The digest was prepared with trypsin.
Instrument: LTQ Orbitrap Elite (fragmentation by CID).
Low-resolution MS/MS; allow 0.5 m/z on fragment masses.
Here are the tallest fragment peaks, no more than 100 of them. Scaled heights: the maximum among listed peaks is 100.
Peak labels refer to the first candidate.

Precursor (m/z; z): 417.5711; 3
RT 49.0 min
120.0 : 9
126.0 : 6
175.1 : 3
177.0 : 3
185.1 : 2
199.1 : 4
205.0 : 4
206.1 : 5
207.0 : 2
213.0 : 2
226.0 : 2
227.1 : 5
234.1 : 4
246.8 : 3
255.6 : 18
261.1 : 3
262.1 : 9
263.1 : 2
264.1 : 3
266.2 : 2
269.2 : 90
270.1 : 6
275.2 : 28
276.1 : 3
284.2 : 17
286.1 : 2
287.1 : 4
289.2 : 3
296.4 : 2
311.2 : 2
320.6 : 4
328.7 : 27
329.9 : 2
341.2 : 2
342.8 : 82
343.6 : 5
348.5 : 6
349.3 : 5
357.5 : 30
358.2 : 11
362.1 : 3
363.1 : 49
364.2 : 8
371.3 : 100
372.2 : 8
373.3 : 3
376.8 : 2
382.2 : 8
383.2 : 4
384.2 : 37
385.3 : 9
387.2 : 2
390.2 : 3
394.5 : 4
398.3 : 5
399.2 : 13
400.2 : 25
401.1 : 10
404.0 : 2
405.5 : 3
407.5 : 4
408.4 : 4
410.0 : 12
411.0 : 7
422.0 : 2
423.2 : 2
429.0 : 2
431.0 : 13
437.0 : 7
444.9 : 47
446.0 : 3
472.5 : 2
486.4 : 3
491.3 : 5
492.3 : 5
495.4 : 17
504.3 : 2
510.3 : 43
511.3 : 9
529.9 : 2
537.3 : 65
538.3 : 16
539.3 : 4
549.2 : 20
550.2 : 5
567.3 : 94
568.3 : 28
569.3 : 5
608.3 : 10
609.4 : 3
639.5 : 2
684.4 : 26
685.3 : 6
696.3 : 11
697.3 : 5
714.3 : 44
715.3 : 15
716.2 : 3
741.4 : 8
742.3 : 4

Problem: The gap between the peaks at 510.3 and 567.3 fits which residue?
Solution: Gap of 57.0 observed, consistent with residue mass 57.0 for glycine (G).

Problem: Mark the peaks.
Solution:
y_1+ 175.1
y_2+ 262.1
y_3+ 363.1
y_4+ 510.3
y_4++ 255.6
y_5+ 567.3
y_5++ 284.2
y_6+ 714.3
y_6++ 357.5
b_4+ 537.3
b_4++ 269.2
b_5+ 684.4
b_5++ 342.8
b_6+ 741.4
b_6++ 371.3
b_7++ 444.9
b_8++ 495.4
y_5-H2O+ 549.2
y_5-H2O++ 275.2
y_6-H2O+ 696.3
imm F 120.0
y_3+ isotope 364.2
y_4+ isotope 511.3
b_4+ isotope 538.3
y_5+ isotope 568.3
b_5+ isotope 685.3
y_6+ isotope 715.3
b_6+ isotope 742.3

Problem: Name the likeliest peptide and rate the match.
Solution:
- RLPK(+42.01)FGFTSR [strong]
- (+42.01)-RLPKFGFTSR [very weak]

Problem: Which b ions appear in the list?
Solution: b4, b5, b6, b7 and b8.

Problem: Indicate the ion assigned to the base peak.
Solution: m/z 371.3 corresponds to b_6++, i.e. the first 6 residues (RLPKFG), charge 2+.

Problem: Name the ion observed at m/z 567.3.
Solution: That peak, m/z 567.3, is y_5+: the last 5 residues (GFTSR), charge 1+.

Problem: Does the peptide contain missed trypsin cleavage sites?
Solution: 1 missed, following R1.